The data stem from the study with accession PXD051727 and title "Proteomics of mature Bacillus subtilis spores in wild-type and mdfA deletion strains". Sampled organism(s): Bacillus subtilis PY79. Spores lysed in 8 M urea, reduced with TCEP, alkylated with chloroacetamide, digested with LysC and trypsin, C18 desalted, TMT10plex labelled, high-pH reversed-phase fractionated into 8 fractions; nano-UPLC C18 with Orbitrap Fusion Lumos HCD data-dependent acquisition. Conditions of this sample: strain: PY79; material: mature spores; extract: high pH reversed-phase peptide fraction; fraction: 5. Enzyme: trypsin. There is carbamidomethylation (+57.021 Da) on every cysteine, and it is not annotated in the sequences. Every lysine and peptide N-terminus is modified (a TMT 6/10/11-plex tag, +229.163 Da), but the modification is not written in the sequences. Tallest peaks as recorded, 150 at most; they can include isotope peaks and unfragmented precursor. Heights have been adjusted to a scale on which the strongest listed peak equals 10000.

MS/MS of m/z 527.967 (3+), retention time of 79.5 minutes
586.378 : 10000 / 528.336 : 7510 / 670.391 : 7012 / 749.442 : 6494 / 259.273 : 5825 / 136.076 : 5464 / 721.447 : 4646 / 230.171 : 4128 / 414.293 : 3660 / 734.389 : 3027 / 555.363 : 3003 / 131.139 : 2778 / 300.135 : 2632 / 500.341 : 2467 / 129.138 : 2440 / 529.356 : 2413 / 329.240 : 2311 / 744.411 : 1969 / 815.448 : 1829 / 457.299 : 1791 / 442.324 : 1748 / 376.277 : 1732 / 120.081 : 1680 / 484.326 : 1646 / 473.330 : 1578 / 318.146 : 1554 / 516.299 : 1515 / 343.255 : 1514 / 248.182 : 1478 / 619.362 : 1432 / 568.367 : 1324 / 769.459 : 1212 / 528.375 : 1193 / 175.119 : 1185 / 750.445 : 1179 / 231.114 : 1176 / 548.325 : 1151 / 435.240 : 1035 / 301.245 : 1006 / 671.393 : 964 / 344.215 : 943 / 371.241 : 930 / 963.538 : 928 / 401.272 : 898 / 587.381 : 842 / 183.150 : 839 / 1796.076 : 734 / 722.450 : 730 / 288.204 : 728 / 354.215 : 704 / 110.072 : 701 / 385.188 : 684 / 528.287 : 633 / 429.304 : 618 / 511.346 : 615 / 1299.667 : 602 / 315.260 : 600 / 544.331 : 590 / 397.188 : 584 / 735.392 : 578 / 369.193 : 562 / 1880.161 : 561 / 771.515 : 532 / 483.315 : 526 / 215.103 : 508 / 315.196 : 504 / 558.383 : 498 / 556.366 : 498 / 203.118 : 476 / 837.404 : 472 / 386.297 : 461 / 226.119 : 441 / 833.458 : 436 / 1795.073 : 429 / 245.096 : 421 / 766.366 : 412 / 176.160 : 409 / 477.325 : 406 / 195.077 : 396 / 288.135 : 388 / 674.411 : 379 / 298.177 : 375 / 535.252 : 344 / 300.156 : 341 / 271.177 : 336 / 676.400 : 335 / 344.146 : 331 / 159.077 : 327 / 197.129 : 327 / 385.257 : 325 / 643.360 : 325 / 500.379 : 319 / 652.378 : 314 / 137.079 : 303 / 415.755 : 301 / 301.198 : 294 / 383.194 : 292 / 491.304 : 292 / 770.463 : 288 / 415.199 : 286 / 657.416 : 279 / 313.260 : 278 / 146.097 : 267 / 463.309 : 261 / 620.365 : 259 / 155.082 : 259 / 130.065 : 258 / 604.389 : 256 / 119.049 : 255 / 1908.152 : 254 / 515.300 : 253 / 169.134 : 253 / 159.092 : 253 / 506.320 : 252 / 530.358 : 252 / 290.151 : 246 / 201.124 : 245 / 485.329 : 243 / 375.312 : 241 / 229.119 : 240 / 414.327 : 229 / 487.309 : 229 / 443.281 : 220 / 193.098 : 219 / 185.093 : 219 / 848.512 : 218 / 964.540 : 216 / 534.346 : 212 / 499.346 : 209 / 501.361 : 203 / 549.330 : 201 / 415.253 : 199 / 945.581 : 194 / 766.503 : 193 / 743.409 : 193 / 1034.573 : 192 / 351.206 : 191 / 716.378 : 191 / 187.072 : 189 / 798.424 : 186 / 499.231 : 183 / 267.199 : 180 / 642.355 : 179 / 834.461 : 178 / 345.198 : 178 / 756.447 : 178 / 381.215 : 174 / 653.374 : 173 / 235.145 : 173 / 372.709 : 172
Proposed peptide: VLSGYVDAIM[Oxidation]IR (99%)
Modifications: oxidation on M10
Molecular formula: C68[13C]4H121N16[15N]O20S
Monoisotopic mass: 1580.8799 Da
Explained intensity: 51%
Backbone bonds with an ion: 10 of 11
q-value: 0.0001
Organism: Bacillus subtilis
Stretches of unproven order: S3-G4
Fragment ions:
mz,ion
586.378,b4
670.391,y6-CH4SO
749.442,b5
136.076,Y immonium
721.447,a5
230.171,tag ion
734.389,y6
555.363,y5-CH4SO
131.139,tag reporter
129.138,tag reporter
329.240,b1
815.448,y7-H2O
442.324,b2
484.326,y4-CH4SO
619.362,y5
568.367,b4-H2O
769.459,y7-CH4SO
175.119,y1
750.445,b5 13C
548.325,y4
435.240,y3
301.245,a1
671.393,y6-CH4SO 13C
371.241,y3-CH4SO
963.538,b7
587.381,b4 13C
722.450,a5 13C
288.204,y2
511.346,b3-H2O
735.392,y6 13C
558.383,a4
556.366,y5-CH4SO 13C
833.458,y7
300.156,int. DAI
271.177,y2-NH3
137.079,Y immonium 13C
770.463,y7-CH4SO 13C
620.365,y5 13C
485.329,y4-CH4SO 13C
414.327,a2
848.512,b6
964.540,b7 13C
501.361,a3
549.330,y4 13C
1034.573,b8
716.378,y6-H2O
834.461,y7 13C